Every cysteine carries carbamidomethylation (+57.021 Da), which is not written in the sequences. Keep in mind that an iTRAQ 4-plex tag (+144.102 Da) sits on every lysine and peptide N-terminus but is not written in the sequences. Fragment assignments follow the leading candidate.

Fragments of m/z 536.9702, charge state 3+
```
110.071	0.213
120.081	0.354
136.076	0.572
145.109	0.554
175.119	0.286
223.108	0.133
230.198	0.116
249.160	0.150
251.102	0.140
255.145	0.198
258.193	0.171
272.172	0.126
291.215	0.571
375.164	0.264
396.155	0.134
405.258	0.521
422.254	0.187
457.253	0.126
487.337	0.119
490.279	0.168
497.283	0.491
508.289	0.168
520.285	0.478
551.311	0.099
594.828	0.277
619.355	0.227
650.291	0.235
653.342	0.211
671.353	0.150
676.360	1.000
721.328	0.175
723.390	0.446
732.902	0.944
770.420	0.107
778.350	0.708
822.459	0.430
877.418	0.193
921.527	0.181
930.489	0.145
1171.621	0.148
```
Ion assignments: y1 +R at 175.119 | y2 +P at 272.172 | y4 +PQ at 497.283 | y9(2+) at 551.311 | y10(2+) +S at 594.828 | y11(2+) +Y at 676.360 | b1 +I at 258.193 | b3 +YS at 508.289 | b4 +Y at 671.353 | b5 +V at 770.420 | y2-17 at 255.145 | y6-17 at 723.390 | y7-17 at 822.459 | y8-17 at 921.527 | y10-17 at 1171.621 | b3-18 at 490.279 | b4-18 at 653.342 | a1 at 230.198 | int. YS-28 at 223.108 | int. YS at 251.102 | immonium Y at 136.076 | intact tag at 145.109
Candidate: IYSYVVSRPQPR
Estimated confidence: confident, 99%
Elemental formula: C71[13C]3H117N20[15N]O19; Precursor mass error: -1.1 ppm; Bond coverage: 8 of 11; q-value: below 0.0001; Species: Mus musculus

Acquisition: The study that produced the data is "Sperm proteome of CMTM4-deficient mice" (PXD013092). Organism of origin: Mus musculus. The sample: material: sperm; itraq mix: Cmtm4 knockout and wild type. Peptides were generated by digestion with trypsin. Run on Q Exactive.